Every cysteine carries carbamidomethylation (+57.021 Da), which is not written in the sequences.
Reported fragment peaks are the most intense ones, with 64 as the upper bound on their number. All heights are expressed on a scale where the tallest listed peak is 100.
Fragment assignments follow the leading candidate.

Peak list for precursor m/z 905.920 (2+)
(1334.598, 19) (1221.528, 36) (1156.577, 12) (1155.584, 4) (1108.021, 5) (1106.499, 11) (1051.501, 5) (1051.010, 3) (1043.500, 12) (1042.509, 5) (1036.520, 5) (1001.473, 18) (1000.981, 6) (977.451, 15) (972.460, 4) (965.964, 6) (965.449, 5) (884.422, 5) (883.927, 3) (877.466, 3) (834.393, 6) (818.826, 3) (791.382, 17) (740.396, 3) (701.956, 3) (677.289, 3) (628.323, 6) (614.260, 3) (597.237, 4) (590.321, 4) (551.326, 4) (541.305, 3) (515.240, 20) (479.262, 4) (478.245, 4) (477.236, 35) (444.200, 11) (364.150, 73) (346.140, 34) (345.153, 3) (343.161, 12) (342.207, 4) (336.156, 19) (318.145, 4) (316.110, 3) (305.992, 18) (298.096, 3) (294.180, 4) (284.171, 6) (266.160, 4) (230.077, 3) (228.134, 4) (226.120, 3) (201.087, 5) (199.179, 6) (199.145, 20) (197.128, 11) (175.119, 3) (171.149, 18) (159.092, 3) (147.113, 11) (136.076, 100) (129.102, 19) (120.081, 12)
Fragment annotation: 129.102 (y1-H2O), 136.076 (imm Y), 147.113 (y1), 201.087 (b2), 266.160 (y2-H2O), 284.171 (y2), 298.096 (internal CH), 336.156 (a3), 346.140 (b3-H2O), 364.150 (b3), 444.200 (y3), 477.236 (b4), 515.240 (y4), 590.321 (b5), 628.323 (y5), 791.382 (y6), 834.393 (b7), 977.451 (y8), 1106.499 (y9), 1221.528 (y10), 1334.598 (y11)
Interpretation: [+27.9949]-ATYLIDEADYIACHK [0.90]
Mods: formylation on the N-terminus; Molecular formula: C80H119N19O27S; Cleavages seen: 12 of 14; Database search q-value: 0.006; Source protein: Pyruvate:ferredoxin oxidoreductase (pfo, Q183B6); Residues: 476-490; Neutral mass: 1809.825 Da; Order not shown by the fragments: A1-T2, A8-D9

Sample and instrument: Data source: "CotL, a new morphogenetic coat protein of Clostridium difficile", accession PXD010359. The sample was taken from Clostridioides difficile 630. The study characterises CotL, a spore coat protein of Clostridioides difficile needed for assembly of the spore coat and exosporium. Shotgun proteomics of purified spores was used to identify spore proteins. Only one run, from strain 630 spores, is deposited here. Experimental condition: strain: 630; material: spores; extract: total spore proteins, urea 8 M. Protease for the digest: trypsin. The fragmentation method was HCD, and the measurements were made on Q Exactive HF.